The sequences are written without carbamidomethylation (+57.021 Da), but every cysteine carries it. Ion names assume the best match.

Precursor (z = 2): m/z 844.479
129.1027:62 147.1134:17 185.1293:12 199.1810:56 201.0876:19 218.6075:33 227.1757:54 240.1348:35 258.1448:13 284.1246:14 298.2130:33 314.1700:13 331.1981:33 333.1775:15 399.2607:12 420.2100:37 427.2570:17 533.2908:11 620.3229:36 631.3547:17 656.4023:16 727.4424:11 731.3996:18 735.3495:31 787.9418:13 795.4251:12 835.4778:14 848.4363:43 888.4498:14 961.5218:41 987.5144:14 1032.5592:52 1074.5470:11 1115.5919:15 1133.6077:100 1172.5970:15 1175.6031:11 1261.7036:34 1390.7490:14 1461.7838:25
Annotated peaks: y1 at 147.11, y3 at 333.18, y4 at 420.21, y5 at 533.29, y6 at 620.32, y7 at 735.35, y8 at 848.44, y9 at 961.52, y10 at 1032.56, y11 at 1133.61, y12 at 1261.70, y12^2 at 631.35, y13 at 1390.75, y14 at 1461.78, y14^2 at 731.40, y15^2 at 787.94, b2 at 227.18, b3 at 298.21, b4 at 427.26, b6 at 656.40, b7 at 727.44, y1-H2O at 129.10, y2-H2O at 258.14, y11-H2O at 1115.59, a2 at 199.18, a4 at 399.26, precursor-H2O^2 at 835.48, internal-LA at 185.13, internal-AE at 201.09, internal-LAE at 314.17
Rank 1: LLAEKTALLDSLSGEK, almost certain
Modifications: none | Elemental formula: C74H130N18O26 | Theoretical neutral mass: 1686.9404 Da | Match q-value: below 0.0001 | Neutral mass: 1686.943 Da | Residues the ladder does not order: G14-E15

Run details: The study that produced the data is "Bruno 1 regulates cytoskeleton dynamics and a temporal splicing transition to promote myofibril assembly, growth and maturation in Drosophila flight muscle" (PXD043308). The sample was taken from Drosophila melanogaster. Sample conditions: material: flight muscle. The digest was prepared with trypsin. Data were collected with HCD fragmentation on Q Exactive HF.